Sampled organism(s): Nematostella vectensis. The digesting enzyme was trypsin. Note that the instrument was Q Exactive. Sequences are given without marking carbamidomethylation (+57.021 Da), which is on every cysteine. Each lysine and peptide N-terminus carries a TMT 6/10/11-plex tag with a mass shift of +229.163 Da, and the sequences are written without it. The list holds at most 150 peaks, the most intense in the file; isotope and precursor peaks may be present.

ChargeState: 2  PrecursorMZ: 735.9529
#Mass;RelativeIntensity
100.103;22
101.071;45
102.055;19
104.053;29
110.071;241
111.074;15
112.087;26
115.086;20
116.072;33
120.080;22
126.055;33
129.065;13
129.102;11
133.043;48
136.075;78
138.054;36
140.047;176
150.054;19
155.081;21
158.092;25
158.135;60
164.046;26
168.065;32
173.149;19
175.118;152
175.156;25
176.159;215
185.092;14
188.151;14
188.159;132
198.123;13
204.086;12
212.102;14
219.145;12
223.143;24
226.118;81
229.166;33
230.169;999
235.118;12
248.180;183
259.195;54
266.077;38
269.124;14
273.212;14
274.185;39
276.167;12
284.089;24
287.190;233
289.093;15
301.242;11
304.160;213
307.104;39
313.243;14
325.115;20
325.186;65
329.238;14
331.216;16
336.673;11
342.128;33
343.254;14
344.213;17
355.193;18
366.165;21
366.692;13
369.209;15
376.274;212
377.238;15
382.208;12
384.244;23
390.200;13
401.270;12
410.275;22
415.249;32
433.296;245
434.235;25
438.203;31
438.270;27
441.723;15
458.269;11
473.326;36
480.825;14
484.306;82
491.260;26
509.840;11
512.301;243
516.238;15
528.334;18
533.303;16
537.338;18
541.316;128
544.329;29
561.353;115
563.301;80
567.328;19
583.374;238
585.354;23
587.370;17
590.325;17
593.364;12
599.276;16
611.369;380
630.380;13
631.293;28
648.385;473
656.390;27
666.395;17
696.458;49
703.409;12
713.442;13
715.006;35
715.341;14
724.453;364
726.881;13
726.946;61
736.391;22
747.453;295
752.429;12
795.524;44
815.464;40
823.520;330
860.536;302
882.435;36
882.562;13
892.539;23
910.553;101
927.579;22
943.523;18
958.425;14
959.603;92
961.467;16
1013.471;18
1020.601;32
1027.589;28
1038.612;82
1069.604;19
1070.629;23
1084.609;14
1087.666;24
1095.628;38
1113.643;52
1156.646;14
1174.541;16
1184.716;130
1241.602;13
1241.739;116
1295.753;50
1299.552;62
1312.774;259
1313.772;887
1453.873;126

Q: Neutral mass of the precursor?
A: A neutral mass of 1469.891 Da follows from (m/z − 1.00728) × 2.

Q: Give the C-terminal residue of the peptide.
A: Lysine (K)

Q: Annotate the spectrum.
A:
mz,ion
101.07,imm(Q)
230.17,tag ion
259.20,a1
287.19,b1
325.19,PQV internal
376.27,y1
384.24,b2
433.30,y2
438.27,PQVL internal
484.31,a3
512.30,b3
537.34,PQVLV internal
544.33,y8 2+
561.35,y3
583.37,a4
593.36,b4-H2O
611.37,b4
630.38,y4-H2O
648.39,y4
696.46,a5
724.45,b5
726.95,parent-H2O 2+
747.45,y5
795.52,a6
823.52,b6
860.54,y6
882.56,a7
892.54,b7-H2O
910.55,b7
959.60,y7
1020.60,b8-H2O
1038.61,b8
1070.63,y8-NH3
1087.67,y8
1095.63,b9
1184.72,y9

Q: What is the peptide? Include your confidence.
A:
- GPQVLVSQGK (very strong, 99%)

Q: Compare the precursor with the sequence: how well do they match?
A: The calculated value is m/z 735.9559, and the resulting error is -4.0 ppm.

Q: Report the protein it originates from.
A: Gelsolin-like domain-containing protein (NEMVEDRAFT_v1g221469, A7T2N1), residues 480 to 489.

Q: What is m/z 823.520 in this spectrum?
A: Ion: b6. m/z: 823.520. Corresponds to the first 6 residues (GPQVLV), charge 1+.

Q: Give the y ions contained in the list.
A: y1, y2, y3, y4, y5, y6, y7, y8 and y9.